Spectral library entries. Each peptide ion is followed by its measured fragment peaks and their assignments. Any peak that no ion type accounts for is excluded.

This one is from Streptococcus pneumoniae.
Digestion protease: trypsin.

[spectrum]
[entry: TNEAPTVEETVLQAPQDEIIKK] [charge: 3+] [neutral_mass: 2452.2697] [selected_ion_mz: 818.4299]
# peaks
{129.102, 0.135} (y1-H2O) / {147.112, 0.191} (y1) / {199.071, 0.146} (b2-NH3) / {216.098, 0.488} (b2) / {244.093, 0.094} (internal NE)
{275.208, 0.140} (y2) / {328.115, 0.179} (b3-NH3) / {345.141, 0.817} (b3) / {388.292, 0.090} (y3) / {399.151, 0.215} (b4-NH3)
{416.178, 0.315} (b4) / {427.216, 0.112} (internal PTVE) / {470.188, 0.209} (internal PQDE) / {485.782, 0.127} (y8^2) / {556.259, 0.203} (internal PTVEE)
{583.274, 0.144} (internal PQDEI) / {657.310, 0.170} (internal PTVEET) / {970.556, 1.000} (y8) / {1019.555, 0.779} (y18^2) / {1041.592, 0.739} (y9)
{1055.074, 0.312} (y19^2) / {1152.627, 0.324} (y10-NH3) / {1169.650, 0.375} (y10) / {1282.735, 0.928} (y11) / {1381.804, 0.214} (y12)
{1482.850, 0.229} (y13) / {1611.892, 0.200} (y14) / {1740.947, 0.141} (y15)
Confidence: very high, 99%